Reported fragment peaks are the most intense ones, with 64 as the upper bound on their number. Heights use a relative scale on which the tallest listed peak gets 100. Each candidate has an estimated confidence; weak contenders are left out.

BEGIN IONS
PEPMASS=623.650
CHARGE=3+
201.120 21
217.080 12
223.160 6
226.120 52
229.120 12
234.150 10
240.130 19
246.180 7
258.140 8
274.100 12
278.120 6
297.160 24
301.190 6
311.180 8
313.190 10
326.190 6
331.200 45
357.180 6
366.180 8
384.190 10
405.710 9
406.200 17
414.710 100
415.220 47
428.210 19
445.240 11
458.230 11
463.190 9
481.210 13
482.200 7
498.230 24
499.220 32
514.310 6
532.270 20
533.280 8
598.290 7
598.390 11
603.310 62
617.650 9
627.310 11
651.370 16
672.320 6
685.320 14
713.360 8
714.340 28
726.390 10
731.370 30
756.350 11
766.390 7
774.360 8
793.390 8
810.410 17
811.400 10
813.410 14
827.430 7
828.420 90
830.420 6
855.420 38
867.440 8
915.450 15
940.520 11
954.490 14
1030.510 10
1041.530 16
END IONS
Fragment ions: y3 (331.200), y4 (445.240), y5 (532.270), y6 (603.310), y7 (731.370), y8 (828.420), y8(2+) (414.710), y9 (915.450), y9(2+) (458.230), b2 (229.120), b8 (855.420), b8(2+) (428.210), b9 (954.490), b10 (1041.530), y3-H2O (313.190), y7-H2O (713.360), y7-NH3 (714.340), y7-H2O(2+) (357.180), y8-H2O (810.410), y8-NH3 (811.400), y8-H2O(2+) (405.710), y8-NH3(2+) (406.200), a2 (201.120), a8 (827.430), prec-H2O(3+) (617.650), internal PQ (226.120), internal PQAS (384.190), internal PQASN (498.230)
Likeliest peptide: VEKPQASDVSPQASNPSK, 99%
Mods: none
Cleavages seen: 9 of 17
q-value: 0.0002
Source protein: Receptor (chemosensory) transporter protein 3 (Rtp3, D4A1N0)
Residues: 208-225
Precursor neutral mass: 1867.928 Da
Order not shown by the fragments: V1-E2, K3-D8, P16-K18

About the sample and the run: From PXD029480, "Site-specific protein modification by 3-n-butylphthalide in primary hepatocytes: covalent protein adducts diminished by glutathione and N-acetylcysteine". The specimen is from Rattus norvegicus. For digestion, trypsin was used. Instrument | Q Exactive HF-X.